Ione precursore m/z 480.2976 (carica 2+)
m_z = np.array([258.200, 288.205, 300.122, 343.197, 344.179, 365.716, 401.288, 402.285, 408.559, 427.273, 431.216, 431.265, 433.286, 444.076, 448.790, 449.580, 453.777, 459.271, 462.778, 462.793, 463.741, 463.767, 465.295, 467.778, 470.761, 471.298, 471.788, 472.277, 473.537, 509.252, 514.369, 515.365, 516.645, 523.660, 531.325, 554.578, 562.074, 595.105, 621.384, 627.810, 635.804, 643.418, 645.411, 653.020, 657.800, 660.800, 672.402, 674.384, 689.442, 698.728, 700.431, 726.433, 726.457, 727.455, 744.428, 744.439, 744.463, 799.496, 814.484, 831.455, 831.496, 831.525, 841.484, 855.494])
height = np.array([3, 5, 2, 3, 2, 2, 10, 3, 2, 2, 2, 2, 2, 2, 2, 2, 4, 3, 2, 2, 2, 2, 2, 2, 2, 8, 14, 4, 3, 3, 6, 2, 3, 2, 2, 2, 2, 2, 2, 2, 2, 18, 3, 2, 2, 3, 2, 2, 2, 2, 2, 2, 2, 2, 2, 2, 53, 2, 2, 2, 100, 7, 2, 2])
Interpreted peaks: 288.21 y(2); 401.29 y(3); 514.37 y(4); 643.42 y(5); 744.46 y(6); 831.50 y(7); 672.40 b(6); 726.46 y(6)-H2O; 471.30 precursor-H2O++; 471.79 precursor-NH3++; 431.22 int. STEL
Peptide: KSTELLIR, confident
Modified residues: none
Precursor mass error: -0.5 ppm
Explained intensity: 64%
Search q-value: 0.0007
Observed mass: 958.581 Da

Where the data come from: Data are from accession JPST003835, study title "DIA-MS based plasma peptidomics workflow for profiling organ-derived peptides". The analysed material came from Mus musculus. Data were acquired on peptides that had not been treated with a protease. The mass spectrometer used for acquisition was timsTOF HT.